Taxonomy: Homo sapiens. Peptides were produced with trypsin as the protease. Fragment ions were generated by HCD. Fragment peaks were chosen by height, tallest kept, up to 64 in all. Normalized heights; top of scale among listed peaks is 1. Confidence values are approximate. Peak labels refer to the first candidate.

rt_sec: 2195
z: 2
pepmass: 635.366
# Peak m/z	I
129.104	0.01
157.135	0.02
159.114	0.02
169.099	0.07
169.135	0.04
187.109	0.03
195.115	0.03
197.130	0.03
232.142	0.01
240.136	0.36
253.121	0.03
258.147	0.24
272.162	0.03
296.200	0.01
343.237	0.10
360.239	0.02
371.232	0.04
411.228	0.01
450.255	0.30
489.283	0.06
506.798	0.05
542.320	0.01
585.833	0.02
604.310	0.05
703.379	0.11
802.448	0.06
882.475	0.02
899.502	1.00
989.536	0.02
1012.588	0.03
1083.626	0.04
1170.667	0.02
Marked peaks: 232.14 = y2+ +GR | 360.24 = y3+ +K | 489.28 = y4+ +E | 604.31 = y5+ +D | 703.38 = y6+ +V | 802.45 = y7+ +V | 899.50 = y8+ +P | 450.26 = y8++ | 1012.59 = y9+ +L | 506.80 = y9++ | 1083.63 = y10+ +A | 542.32 = y10++ | 1170.67 = y11+ +S | 585.83 = y11++ | 187.11 = b2+ +VS | 258.15 = b3+ +A | 371.23 = b4+ +L | 882.48 = y8-NH3+ | 169.10 = b2-H2O+ | 240.14 = b3-H2O+ | 159.11 = a2+ | 343.24 = a4+ | 169.14 = internal PV-CO | 197.13 = internal PV | 272.16 = internal SAL | 296.20 = internal PVV | 411.23 = internal PVVD
Candidate peptides:
* VSALPVVDEKGR: 99%
Modifications: none
Chemical formula: C55H96N16O18
Calculated mass: 1268.7089 Da
Protein: 5'-AMP-activated protein kinase subunit gamma-1 (PRKAG1, P54619)
Protein positions: 225-236
Residues whose order the peaks leave open: G11-R12